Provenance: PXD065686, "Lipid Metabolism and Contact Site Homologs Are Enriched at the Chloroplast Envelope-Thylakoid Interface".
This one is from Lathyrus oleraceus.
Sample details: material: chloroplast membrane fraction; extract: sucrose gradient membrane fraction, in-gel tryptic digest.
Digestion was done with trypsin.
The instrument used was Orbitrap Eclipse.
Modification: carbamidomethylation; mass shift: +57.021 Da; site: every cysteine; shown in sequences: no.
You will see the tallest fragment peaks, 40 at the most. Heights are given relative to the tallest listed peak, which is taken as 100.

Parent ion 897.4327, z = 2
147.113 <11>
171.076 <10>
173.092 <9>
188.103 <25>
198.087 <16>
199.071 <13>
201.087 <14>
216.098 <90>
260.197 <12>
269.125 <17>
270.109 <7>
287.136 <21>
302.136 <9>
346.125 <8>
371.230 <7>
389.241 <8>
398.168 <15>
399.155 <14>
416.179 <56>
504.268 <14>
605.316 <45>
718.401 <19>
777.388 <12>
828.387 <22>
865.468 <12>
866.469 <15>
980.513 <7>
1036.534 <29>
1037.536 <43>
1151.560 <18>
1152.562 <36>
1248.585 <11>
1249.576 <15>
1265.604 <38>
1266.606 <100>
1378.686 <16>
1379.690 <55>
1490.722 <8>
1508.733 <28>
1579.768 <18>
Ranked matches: {"NTAEINDGNFITDEIK": 0.99}
Modifications: none | Formula: C76H120N20O30 | Theoretical neutral mass: 1792.8479 Da | Matched intensity: 60% | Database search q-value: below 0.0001 | Taxon: Pisum sativum | Order not shown by the fragments: N1-T2, G8-N9
Fragment ions: y1 = 147.113 | internal TA = 173.092 | a2 = 188.103 | b2-H2O = 198.087 | b2-NH3 = 199.071 | internal AE = 201.087 | b2 = 216.098 | y2 = 260.197 | b3-H2O = 269.125 | b3-NH3 = 270.109 | b3 = 287.136 | internal TAE = 302.136 | internal TDE = 346.125 | y3-H2O = 371.230 | y3 = 389.241 | b4-H2O = 398.168 | b4-NH3 = 399.155 | b4 = 416.179 | y4 = 504.268 | y5 = 605.316 | y6 = 718.401 | y7 = 865.468 | y9 = 1036.534 | y10 = 1151.560 | y11-NH3 = 1248.585 | y11 = 1265.604 | y12 = 1378.686